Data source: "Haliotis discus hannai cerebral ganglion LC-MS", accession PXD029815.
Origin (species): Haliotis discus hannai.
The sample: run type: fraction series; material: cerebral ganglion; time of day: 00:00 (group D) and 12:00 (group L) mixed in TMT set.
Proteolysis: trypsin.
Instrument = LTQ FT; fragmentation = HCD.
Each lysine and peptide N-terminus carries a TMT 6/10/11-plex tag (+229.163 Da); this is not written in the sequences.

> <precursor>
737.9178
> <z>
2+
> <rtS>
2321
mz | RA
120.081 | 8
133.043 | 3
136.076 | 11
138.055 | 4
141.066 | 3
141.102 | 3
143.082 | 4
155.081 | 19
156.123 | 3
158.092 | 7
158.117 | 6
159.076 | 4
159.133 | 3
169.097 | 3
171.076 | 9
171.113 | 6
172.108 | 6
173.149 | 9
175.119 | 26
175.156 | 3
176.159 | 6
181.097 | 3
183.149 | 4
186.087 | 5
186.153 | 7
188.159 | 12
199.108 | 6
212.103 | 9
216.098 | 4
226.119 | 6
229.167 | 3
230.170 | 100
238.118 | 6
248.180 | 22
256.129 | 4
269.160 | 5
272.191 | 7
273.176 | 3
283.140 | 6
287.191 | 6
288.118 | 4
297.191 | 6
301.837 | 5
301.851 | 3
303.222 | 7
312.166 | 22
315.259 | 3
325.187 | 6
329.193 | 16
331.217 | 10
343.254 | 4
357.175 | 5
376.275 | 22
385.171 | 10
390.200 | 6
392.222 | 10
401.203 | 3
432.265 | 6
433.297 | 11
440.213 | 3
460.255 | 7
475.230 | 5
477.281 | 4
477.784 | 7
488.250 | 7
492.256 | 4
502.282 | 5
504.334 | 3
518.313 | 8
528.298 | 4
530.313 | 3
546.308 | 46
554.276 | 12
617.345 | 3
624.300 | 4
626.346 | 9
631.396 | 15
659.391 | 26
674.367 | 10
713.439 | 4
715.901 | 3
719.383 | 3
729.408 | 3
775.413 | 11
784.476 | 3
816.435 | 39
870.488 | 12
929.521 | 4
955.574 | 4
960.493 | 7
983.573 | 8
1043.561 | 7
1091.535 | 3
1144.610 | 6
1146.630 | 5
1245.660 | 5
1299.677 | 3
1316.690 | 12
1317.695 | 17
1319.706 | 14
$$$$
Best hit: TTNIPGGIYPGR 0.99
PTMs: only the fixed ones | Molecular formula: C63[13C]4H108N17[15N]O19 | Monoisotopic mass: 1473.8143 Da | Bond coverage: 9 of 11 | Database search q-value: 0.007 | Measured neutral mass: 1473.821 Da | Residues the ladder does not order: P10-G11
Peaks accounted for: Y immonium (136.076), y1-17 (158.092), y1 (175.119), int. PGG (212.103), intact tag (230.170), a1 (303.222), y3-17 (312.166), int. NIP (325.187), y3 (329.193), b1 (331.217), b2 (432.265), y4-17 (475.230), int. PGGIY (488.250), y4 (492.256), a3 (518.313), b3-18 (528.298), b3 (546.308), a4 (631.396), b4 (659.391), y7 (719.383), y8 (816.435), b7 (870.488), y9 (929.521), a8 (955.574), b8 (983.573), y10 (1043.561), y11 (1144.610), b9 (1146.630)